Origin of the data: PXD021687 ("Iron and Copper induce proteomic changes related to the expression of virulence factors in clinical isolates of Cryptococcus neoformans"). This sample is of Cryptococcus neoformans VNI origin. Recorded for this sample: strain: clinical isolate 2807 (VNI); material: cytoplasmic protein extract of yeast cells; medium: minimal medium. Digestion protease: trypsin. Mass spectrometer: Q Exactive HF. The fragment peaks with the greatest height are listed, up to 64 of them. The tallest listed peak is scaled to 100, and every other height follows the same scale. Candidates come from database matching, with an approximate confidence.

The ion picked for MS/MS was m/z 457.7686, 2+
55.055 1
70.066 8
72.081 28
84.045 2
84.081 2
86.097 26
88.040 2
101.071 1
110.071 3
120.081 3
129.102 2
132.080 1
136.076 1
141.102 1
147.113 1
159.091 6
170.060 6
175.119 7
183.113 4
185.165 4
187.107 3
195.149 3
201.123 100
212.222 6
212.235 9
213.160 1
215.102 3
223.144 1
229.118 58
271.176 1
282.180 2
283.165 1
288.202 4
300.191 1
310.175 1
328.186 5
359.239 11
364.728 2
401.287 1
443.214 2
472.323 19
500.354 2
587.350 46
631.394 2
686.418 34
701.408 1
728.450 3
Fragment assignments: 175.119 = y1 +R | 288.202 = y2 +L | 359.239 = y3 +A | 472.323 = y4 +L | 587.350 = y5 +D | 686.418 = y6 +V | 229.118 = b2 +DL | 328.186 = b3 +V | 443.214 = b4 +D | 271.176 = y2-NH3 | 310.175 = b3-H2O | 88.040 = a1 | 201.123 = a2 | 300.191 = a3 | 185.165 = LV-CO internal | 187.107 = VD-CO internal | 213.160 = LV internal | 215.102 = VD internal | 72.081 = immonium V | 86.097 = immonium L/I
Best hit: DLVDLALR
Assignment confidence: 0.99
Calculated monoisotopic mass: 913.5233 Da
Intensity explained: 82%
Cleavages seen: 6 of 7
Protein: Mannose-6-phosphate isomerase (CNAG_04312, J9VS07)
Position in protein: 248-255
Residues the ladder does not order: D1-L2